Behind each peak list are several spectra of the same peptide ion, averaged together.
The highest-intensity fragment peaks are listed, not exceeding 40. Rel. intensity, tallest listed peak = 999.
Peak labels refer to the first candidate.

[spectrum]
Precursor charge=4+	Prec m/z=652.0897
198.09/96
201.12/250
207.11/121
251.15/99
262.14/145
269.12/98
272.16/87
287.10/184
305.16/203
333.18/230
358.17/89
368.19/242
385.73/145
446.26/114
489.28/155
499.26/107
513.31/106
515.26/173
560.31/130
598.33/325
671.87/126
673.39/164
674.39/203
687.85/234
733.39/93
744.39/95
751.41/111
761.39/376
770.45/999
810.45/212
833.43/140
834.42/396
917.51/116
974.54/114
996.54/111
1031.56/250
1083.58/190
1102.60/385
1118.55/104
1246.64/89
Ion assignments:
| m/z | ion |
|---|---|
| 262.14 | y2 +DK |
| 333.18 | y3 +A |
| 446.26 | y4 +I |
| 673.39 | y6 +NI |
| 810.45 | y7 +H |
| 996.54 | y9 +SV |
| 1083.58 | y10 +S |
| 1246.64 | y11 +Y |
| 687.85 | y13++ +GA |
| 744.39 | y14++ +L |
| 499.26 | b5 |
| 598.33 | b6 +V |
| 761.39 | b7 +Y |
| 1118.55 | b11 |
| 515.26 | b10-H2O++ |
| 733.39 | a7 |
| 272.16 | internal-SAL |
| 358.17 | internal-AQSA |
First choice: AGDRVVYAQSALGAYSSVHNIIADK [0.99]
Molecular formula: C114H181N33O37
Calculated mass: 2604.3296 Da
Intensity explained: 39%
Cleavages seen: 13 of 24
Order not shown by the fragments: A1-V5, A8-A11, G13-A14, S17-V18, N20-I21, D24-K25

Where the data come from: Sample origin: Escherichia coli. Fragmentation type: HCD.